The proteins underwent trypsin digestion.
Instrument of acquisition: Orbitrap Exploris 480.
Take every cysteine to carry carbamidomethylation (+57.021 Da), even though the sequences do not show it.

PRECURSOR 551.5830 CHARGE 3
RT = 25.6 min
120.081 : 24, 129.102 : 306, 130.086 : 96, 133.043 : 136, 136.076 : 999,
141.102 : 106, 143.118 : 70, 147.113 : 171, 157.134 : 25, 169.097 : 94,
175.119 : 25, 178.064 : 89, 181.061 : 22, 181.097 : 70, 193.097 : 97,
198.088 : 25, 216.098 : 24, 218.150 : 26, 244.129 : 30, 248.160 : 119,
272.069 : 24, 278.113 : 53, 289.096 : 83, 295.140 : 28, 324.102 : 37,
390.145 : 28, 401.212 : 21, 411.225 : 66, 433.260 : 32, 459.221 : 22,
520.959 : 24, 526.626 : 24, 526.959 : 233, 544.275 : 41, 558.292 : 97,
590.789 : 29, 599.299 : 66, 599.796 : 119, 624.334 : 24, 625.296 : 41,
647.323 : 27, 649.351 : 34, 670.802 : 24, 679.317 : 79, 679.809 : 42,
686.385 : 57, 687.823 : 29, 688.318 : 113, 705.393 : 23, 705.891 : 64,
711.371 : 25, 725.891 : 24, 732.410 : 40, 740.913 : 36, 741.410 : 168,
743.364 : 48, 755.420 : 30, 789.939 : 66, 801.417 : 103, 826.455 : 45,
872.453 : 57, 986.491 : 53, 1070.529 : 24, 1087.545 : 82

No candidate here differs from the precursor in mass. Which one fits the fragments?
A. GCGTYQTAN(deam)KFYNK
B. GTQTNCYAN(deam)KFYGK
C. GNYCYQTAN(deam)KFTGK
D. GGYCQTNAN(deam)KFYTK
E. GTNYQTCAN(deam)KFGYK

Answer: D

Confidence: very strong
Peak labels: 120.081 imm F | 129.102 y1-H2O | 130.086 y1-NH3 | 133.043 imm C(cam) | 136.076 imm Y | 147.113 y1 | 198.088 internal TN-H2O | 216.098 internal TN | 244.129 internal N(deam)K | 248.160 y2 | 278.113 b3 | 289.096 internal CQ | 324.102 internal YC | 390.145 internal CQT | 401.212 y6^2 | 411.225 y3 | 544.275 y9^2 | 558.292 y4 | 599.299 y10-H2O^2 | 599.796 y10-NH3^2 | 679.317 y11-H2O^2 | 679.809 y11-NH3^2 | 686.385 y5 | 688.318 y11^2 | 801.417 y6 | 872.453 y7 | 986.491 y8 | 1087.545 y9